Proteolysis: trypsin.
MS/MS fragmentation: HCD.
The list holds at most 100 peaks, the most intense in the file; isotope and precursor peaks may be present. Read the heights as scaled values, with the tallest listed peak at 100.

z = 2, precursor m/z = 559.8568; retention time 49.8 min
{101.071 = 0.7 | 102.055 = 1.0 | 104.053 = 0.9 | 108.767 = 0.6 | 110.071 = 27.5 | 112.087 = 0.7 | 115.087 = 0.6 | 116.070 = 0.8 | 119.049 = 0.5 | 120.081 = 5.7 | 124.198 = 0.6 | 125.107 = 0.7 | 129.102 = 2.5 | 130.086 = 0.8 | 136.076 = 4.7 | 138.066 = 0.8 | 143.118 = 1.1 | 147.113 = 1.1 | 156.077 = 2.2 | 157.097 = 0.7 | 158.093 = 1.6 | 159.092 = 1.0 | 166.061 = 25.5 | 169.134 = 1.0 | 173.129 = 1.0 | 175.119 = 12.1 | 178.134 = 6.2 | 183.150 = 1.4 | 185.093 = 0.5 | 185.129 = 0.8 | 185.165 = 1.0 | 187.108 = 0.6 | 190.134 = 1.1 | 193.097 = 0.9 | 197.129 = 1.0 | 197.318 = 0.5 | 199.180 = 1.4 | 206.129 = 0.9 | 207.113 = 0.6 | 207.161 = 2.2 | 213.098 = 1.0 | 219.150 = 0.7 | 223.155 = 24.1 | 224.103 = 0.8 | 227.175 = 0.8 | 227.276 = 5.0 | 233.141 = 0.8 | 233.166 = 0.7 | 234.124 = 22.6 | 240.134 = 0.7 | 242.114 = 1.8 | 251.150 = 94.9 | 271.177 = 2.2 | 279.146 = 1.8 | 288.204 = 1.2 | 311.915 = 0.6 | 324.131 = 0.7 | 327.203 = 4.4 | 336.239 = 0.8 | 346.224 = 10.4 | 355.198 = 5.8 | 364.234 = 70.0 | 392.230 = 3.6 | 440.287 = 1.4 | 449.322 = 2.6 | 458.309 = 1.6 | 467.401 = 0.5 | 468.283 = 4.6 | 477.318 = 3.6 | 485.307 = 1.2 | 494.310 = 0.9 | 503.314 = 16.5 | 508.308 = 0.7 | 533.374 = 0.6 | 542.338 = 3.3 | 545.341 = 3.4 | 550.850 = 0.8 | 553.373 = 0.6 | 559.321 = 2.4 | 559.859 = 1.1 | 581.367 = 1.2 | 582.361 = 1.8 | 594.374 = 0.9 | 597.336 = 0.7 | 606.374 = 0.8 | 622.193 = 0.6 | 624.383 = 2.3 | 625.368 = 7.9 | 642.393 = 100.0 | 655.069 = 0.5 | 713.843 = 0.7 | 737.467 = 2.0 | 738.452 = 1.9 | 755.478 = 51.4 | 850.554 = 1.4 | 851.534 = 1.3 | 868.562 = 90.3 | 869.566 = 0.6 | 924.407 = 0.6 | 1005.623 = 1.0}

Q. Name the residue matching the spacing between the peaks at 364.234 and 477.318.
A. The match is leucine or isoleucine (L/I): gap 113.084, residue mass 113.084.

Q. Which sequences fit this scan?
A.
1. LHLIPSGILR (secure, 99%)

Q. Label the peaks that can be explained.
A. 110.071 -> imm. H | 112.087 -> imm. R-NH3 | 157.097 -> PS-CO internal | 158.093 -> y1-NH3 | 175.119 -> y1 | 185.093 -> PS internal | 199.180 -> LI-CO internal | 223.155 -> a2 | 224.103 -> PSG-H2O internal | 227.175 -> LI internal | 233.141 -> b2-H2O | 242.114 -> PSG internal | 251.150 -> b2 | 271.177 -> y2-NH3 | 288.204 -> y2 | 336.239 -> a3 | 346.224 -> b3-H2O | 355.198 -> IPSG internal | 364.234 -> b3 | 449.322 -> a4 | 458.309 -> y4 | 468.283 -> PSGIL internal | 477.318 -> b4 | 494.310 -> y9-H2O++ | 503.314 -> y9++ | 545.341 -> y5 | 550.850 -> parent-H2O++ | 559.859 -> parent++ | 624.383 -> y6-H2O | 625.368 -> y6-NH3 | 642.393 -> y6 | 737.467 -> y7-H2O | 738.452 -> y7-NH3 | 755.478 -> y7 | 850.554 -> y8-H2O | 851.534 -> y8-NH3 | 868.562 -> y8 | 869.566 -> y8 isotope | 1005.623 -> y9

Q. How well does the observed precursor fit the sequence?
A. Error +1.7 ppm vs. calculated m/z 559.8559.

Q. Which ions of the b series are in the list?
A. b2, b3 and b4.